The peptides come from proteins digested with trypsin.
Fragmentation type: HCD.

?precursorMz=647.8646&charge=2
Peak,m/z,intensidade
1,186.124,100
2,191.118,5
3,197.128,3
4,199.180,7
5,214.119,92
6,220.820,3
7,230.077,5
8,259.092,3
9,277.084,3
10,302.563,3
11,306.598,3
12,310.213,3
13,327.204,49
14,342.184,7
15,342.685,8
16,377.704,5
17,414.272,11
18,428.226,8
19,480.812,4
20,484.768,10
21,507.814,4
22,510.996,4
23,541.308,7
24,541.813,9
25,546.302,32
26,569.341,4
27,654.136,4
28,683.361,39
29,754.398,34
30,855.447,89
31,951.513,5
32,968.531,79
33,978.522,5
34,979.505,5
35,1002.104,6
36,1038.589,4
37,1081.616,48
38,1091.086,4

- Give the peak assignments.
  - y5, 546.302
- y6 +H, 683.361
- y6++, 342.184
- y7 +A, 754.398
- y7++, 377.704
- y8 +T, 855.447
- y8++, 428.226
- y9 +I, 968.531
- y9++, 484.768
- y10 +I, 1081.616
- y10++, 541.308
- b2 +NV, 214.119
- b3 +I, 327.204
- y9-NH3, 951.513
- a2, 186.124
- y10++ M+1, 541.813

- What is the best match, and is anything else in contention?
  NVIITAHGNSLR - confident, 99%